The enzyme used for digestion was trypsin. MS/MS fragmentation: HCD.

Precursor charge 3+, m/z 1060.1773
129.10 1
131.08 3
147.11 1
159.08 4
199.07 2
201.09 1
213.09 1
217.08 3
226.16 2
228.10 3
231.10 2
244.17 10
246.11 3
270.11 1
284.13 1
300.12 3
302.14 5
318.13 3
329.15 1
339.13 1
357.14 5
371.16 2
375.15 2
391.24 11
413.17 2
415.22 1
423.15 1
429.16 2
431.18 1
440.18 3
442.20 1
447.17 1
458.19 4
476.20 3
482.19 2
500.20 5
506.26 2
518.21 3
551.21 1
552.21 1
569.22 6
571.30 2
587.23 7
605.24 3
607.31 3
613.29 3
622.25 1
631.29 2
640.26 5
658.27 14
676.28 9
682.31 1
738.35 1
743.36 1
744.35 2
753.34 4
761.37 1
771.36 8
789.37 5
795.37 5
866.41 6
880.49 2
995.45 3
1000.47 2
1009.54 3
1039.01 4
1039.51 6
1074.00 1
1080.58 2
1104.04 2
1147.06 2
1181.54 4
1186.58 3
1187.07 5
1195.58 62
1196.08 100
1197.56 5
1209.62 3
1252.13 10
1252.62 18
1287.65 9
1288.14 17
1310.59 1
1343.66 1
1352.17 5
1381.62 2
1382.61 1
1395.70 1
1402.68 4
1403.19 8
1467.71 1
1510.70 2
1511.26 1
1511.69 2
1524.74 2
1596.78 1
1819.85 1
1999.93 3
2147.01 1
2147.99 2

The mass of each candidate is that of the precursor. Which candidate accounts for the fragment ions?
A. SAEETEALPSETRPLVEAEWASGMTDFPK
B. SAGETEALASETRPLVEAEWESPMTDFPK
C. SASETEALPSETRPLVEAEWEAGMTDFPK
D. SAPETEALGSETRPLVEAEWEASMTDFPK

C = SASETEALPSETRPLVEAEWEAGMTDFPK. Counting the matched b and y ions gives 10 for A, 8 for B, 26 for C and 8 for D.

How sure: 99%
Marked peaks: y1-18 = 129.10 | a2 = 131.08 | y1 = 147.11 | b2 = 159.08 | int SE-18 = 199.07 | int EA = 201.09 | int ET-18 = 213.09 | int SE = 217.08 | y2-18 = 226.16 | b3-18 = 228.10 | int ET = 231.10 | y2 = 244.17 | b3 = 246.11 | int TEA-18 = 284.13 | int SET-18 = 300.12 | int TEA = 302.14 | int SET = 318.13 | b4-18 = 357.14 | b4 = 375.15 | y3 = 391.24 | int TEAL = 415.22 | int ETEA = 431.18 | int SETE = 447.17 | b5-18 = 458.19 | b5 = 476.20 | y4 = 506.26 | b6-18 = 587.23 | b6 = 605.24 | y5 = 607.31 | b7-18 = 658.27 | b7 = 676.28 | y12-18^2+ = 682.31 | y6 = 738.35 | a8 = 761.37 | b8-18 = 771.36 | b8 = 789.37 | y7 = 795.37 | y8 = 866.41 | y9 = 995.45 | y18^2+ = 1039.01 | y18^2+ iso1 = 1039.51 | y20^2+ = 1147.06 | y10 = 1181.54 | y21-18^2+ = 1186.58 | y21-17^2+ = 1187.07 | y21^2+ = 1195.58 | y21^2+ iso1 = 1196.08 | y22^2+ = 1252.13 | y22^2+ iso1 = 1252.62 | y11 = 1310.59 | y24-17^2+ = 1343.66 | y24^2+ = 1352.17 | y12 = 1381.62 | y25^2+ = 1402.68 | y25^2+ iso1 = 1403.19 | y16 = 1819.85